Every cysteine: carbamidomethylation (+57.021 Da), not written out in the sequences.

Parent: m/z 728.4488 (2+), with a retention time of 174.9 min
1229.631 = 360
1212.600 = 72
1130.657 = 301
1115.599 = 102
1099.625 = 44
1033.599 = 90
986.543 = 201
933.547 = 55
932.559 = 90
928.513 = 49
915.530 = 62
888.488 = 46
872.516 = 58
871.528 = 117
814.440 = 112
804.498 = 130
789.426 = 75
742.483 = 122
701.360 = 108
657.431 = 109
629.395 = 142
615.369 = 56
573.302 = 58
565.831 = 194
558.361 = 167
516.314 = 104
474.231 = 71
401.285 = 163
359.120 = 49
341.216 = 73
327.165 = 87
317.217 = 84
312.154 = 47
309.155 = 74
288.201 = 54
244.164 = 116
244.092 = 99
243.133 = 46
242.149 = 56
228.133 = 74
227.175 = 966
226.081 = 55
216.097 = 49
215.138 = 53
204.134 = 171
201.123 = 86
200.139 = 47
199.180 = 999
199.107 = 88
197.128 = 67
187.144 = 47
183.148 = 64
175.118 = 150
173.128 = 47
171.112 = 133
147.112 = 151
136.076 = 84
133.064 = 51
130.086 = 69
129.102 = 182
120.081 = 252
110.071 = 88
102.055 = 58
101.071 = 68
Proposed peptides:
#1 LLVPTQFVGAIIGK, 0.60
#2 ILVPTQFVGAIIGK, 0.40
Observed mass: 1454.883 Da
Matched peaks, taking the likeliest candidate: 147.11 = y1, 204.13 = y2, 317.22 = y3, 558.36 = y6, 657.43 = y7, 804.50 = y8, 932.56 = y9, 1033.60 = y10, 1130.66 = y11, 565.83 = y11++, 615.37 = y12++, 227.18 = b2, 129.10 = y1-H2O, 130.09 = y1-NH3, 915.53 = y9-NH3, 199.18 = a2, 171.11 = IG internal, 197.13 = VP internal, 199.11 = PT internal, 228.13 = VGA internal, 242.15 = GAI internal, 309.16 = PTQ-H2O internal, 327.17 = PTQ internal, 474.23 = PTQF internal, 573.30 = PTQFV internal, 101.07 = Imm-Q, 120.08 = Imm-F
Likely co-fragmented peptide: IINEDELLDLIR (2+, m/z 728.41): 175.12 = y1, 288.20 = y2, 341.22 = b3, 401.29 = y3, 516.31 = y4, 629.40 = y5, 742.48 = y6, 871.53 = y7, 1115.60 = y9, 1229.63 = y10

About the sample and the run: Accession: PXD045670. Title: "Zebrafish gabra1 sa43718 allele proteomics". The sample comes from Danio rerio. Sample conditions: material: whole brain homogenate. The peptides result from digestion with trypsin. MS used: Q Exactive.